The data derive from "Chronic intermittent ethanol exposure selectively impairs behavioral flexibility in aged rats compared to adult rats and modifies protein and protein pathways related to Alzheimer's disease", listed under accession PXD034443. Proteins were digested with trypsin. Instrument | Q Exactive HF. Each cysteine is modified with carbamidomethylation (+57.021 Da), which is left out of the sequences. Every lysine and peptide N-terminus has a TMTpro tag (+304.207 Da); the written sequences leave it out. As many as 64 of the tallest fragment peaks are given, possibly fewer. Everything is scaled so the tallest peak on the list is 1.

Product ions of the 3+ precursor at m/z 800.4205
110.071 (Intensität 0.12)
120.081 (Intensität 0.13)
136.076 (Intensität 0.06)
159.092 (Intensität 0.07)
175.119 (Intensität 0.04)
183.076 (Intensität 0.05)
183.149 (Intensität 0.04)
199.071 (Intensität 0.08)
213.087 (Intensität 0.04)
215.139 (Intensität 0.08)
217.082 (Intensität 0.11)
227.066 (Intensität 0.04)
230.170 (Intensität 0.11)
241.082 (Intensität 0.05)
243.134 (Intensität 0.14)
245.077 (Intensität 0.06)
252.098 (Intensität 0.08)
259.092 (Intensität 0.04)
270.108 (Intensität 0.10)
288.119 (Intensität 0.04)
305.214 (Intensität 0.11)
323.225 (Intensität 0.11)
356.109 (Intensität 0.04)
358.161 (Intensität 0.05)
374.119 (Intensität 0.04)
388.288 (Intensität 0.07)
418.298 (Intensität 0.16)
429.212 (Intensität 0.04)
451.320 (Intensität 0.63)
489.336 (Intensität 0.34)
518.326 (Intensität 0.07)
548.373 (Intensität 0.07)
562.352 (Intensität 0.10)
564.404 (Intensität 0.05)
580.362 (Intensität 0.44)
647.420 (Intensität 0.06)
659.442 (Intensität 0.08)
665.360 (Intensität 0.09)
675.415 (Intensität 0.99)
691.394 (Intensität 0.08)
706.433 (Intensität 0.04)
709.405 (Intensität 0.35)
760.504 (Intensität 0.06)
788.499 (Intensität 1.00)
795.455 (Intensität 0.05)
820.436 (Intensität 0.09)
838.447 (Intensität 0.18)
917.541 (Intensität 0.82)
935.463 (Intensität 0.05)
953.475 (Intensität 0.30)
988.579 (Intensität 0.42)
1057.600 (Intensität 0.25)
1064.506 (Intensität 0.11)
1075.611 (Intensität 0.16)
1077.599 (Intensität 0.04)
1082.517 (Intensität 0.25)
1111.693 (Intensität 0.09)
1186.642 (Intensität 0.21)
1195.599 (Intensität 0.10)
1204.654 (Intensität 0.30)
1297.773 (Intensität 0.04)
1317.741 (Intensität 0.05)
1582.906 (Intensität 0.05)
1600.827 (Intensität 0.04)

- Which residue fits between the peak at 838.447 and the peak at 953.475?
  Delta = 115.028; match: aspartate (D) (residue mass 115.027).

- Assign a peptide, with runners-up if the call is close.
  1. LAWLEASEIEDEEEK [very high, 99%]

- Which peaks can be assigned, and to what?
  451.32: y1; 580.36: y2; 709.41: y3; 838.45: y4; 953.48: y5; 1082.52: y6; 1195.60: y7; 418.30: b1; 489.34: b2; 675.42: b3; 788.50: b4; 917.54: b5; 988.58: b6; 1075.61: b7; 1204.65: b8; 1317.74: b9; 562.35: y2-H2O; 691.39: y3-H2O; 820.44: y4-H2O; 935.46: y5-H2O; 1064.51: y6-H2O; 1057.60: b7-H2O; 1186.64: b8-H2O; 647.42: a3; 760.50: a4; 199.07: SE-H2O internal; 215.14: LE-CO internal; 217.08: SE internal; 227.07: ED-H2O internal; 241.08: EE-H2O internal; 243.13: LE internal; 245.08: ED internal; 259.09: EE internal; 270.11: EAS-H2O internal; 288.12: EAS internal; 356.11: EDE-H2O internal; 358.16: IED internal; 374.12: EDE internal; 429.21: WLE internal; 159.09: W immonium; 305.21: tag ion

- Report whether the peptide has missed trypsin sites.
  None present.

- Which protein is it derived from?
  Arf-GAP with Rho-GAP domain, ANK repeat and PH domain-containing protein 1 (Arap1, A0A8I6AQA1), residues 1053 to 1067; the same sequence is also encoded elsewhere (other genes: 1).

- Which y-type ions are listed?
  y1, y2, y3, y4, y5, y6 and y7.